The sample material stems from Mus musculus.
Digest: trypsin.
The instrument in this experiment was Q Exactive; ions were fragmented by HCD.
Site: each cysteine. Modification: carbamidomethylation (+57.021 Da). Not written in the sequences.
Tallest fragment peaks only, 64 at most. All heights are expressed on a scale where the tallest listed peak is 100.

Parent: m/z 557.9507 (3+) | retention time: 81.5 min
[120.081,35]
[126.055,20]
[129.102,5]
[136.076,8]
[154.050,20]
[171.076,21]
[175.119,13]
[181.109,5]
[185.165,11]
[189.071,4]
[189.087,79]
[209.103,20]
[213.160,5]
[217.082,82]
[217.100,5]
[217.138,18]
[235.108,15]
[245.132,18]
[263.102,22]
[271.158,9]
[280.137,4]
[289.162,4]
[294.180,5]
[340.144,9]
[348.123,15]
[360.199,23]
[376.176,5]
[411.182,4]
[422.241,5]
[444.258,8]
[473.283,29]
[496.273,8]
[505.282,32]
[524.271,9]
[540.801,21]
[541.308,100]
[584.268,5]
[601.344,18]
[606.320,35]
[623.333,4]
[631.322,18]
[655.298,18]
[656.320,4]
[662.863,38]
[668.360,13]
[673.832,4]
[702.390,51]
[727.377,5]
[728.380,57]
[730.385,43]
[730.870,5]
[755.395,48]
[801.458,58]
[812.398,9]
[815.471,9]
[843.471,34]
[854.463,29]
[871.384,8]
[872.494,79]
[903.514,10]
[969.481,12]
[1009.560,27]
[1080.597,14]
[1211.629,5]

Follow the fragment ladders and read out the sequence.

Precursor at m/z 557.9507 and 3+, hence neutral mass 1670.830 Da.

y series (read from the C-terminus; start 19.018, water plus a proton):
y1 175.119: +156.101 = R
y2 289.162: +114.043 = N
y3 360.199: +71.037 = A
y4 473.283: +113.084 = L/I
y5 601.344: +128.061 = Q
y6 702.390: +101.046 = T
y7 801.458: +99.068 = V
y8 872.494: +71.036 = A
y9 1009.560: +137.066 = H
y10 1080.597: +71.037 = A
y11 1211.629: +131.032 = M
From the final y ion to the full peptide (MH+): 460.21 = residues left unassigned

b ions read from the N-terminal end; the starting point is a proton (1.007):
b2 217.082: +216.075 = a gap that may be D + T, or E + S (this step gives no order)
b3 348.123: +131.041 = M
b 871.384: +523.261 = residues left unassigned

Given the precursor mass, the b ion at 348.123 and the y ion at 1211.629 break bonds that are 113.09 apart: L/I

Putting the steps together: <216.075>MLMAHAVTQLANR. This is not a full sequence. L is written for L/I.

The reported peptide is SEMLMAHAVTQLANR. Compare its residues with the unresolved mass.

Gap 216.075 -> SE (216.075)
Its calculated mass is 1670.823 Da, and the precursor gives 1670.830.

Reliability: 0.99
Assigned peaks:
* 175.12 = y1
* 289.16 = y2
* 360.20 = y3
* 473.28 = y4
* 601.34 = y5
* 702.39 = y6
* 801.46 = y7
* 872.49 = y8
* 1009.56 = y9
* 505.28 = y9++
* 1080.60 = y10
* 540.80 = y10++
* 1211.63 = y11
* 606.32 = y11++
* 662.86 = y12++
* 728.38 = y13++
* 217.08 = b2
* 348.12 = b3
* 871.38 = b8
* 496.27 = y9-H2O++
* 189.09 = a2
* 181.11 = internal AH-CO
* 209.10 = internal AH
* 217.14 = internal ML-CO
* 245.13 = internal ML
* 340.14 = internal MAH
* 376.18 = internal MLM
* 411.18 = internal MAHA